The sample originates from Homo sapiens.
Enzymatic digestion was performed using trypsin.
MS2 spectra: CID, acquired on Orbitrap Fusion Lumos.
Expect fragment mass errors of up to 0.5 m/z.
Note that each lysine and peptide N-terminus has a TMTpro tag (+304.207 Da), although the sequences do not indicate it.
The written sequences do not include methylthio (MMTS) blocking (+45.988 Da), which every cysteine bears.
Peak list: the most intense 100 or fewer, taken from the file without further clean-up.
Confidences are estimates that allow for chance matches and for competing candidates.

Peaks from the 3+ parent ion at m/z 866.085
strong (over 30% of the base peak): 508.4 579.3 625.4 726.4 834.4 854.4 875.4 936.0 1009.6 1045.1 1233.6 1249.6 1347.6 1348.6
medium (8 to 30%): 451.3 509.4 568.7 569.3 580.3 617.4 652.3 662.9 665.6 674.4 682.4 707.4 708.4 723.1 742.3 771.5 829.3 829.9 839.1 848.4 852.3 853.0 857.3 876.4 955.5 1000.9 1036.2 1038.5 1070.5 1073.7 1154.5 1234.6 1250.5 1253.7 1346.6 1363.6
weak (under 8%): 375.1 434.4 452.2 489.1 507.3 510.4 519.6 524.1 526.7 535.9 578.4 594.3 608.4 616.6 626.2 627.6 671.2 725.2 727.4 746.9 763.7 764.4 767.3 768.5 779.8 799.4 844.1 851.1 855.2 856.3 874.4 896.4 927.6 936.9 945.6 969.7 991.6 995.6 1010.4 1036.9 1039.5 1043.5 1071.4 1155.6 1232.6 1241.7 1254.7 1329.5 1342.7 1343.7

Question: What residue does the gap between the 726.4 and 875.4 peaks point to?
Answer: That is a gap of 149.0, so it matches cysteine (C) with methylthio (MMTS) blocking (residue mass 149.0).

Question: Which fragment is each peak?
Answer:
451.3  y1
508.4  y2
579.3  y3
726.4  y4
875.4  y5
1038.5  y6
1249.6  y8
625.4  y8++
1363.6  y9
682.4  y9++
945.6  y13++
594.3  b3
707.4  b4
854.4  b5
955.5  b6
1070.5  b7
1233.6  b8
617.4  b8++
1347.6  b9
674.4  b9++
723.1  b10++
936.0  b13++
1009.6  b14++
1045.1  b15++
1073.7  b16++
1346.6  y9-NH3
452.2  y1 isotope
509.4  y2 isotope
580.3  y3 isotope
727.4  y4 isotope
855.2  b5 isotope
876.4  y5 isotope
1039.5  y6 isotope
1071.4  b7 isotope
1234.6  b8 isotope
1250.5  y8 isotope
1348.6  b9 isotope

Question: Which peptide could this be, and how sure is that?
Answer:
  TSTIM(ox)TDYNPNYCFAGK 99%

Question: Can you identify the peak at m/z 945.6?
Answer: m/z 945.6, ion y13++, the last 13 residues (MTDYNPNYCFAGK), charge 2+.

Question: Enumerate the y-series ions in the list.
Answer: y1, y2, y3, y4, y5, y6, y8, y9 and y13.

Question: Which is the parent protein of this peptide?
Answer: ALK tyrosine kinase receptor (ALK, Q9UM73), residues 1085 to 1101.

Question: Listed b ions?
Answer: b3, b4, b5, b6, b7, b8, b9, b10, b13, b14, b15 and b16.